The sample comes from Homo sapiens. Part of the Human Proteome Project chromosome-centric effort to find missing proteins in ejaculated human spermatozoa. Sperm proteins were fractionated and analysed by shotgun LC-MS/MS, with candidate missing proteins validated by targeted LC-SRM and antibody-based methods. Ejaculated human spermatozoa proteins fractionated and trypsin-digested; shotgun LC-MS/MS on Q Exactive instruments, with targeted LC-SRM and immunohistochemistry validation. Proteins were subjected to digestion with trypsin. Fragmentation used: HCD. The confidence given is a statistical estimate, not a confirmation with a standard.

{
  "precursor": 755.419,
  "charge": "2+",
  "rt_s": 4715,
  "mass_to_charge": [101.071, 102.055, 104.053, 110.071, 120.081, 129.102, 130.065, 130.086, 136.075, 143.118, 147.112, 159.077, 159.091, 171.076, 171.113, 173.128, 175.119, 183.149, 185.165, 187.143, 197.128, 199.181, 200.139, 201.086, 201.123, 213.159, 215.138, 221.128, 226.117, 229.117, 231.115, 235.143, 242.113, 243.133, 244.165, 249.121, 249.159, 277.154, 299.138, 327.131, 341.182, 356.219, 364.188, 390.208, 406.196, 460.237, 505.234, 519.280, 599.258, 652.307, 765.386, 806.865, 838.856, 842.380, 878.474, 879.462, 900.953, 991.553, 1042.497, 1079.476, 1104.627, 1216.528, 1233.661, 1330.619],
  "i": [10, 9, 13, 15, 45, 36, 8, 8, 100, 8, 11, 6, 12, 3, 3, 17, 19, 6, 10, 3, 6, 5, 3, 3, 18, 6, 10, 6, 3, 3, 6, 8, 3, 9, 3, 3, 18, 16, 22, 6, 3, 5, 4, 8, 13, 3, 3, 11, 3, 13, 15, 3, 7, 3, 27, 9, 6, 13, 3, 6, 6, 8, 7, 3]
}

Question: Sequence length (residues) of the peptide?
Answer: Number of residues: 12.

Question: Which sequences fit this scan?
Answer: YLELILLFDQSR (almost certain, 99%)

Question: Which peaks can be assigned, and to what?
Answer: Q immonium = 101.071, E immonium = 102.055, F immonium = 120.081, Y immonium = 136.075, y1 = 175.119, internal LE-CO = 215.138, internal LE = 243.133, a2 = 249.159, b2 = 277.154, internal LEL = 356.219, y3 = 390.208, b3 = 406.196, y4 = 505.234, b4 = 519.280, y5 = 652.307, y6 = 765.386, y7 = 878.474, y8 = 991.553, y9 = 1104.627

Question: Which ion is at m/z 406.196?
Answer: Peak m/z 406.196 -> b3: the first 3 residues (YLE), charge 1+.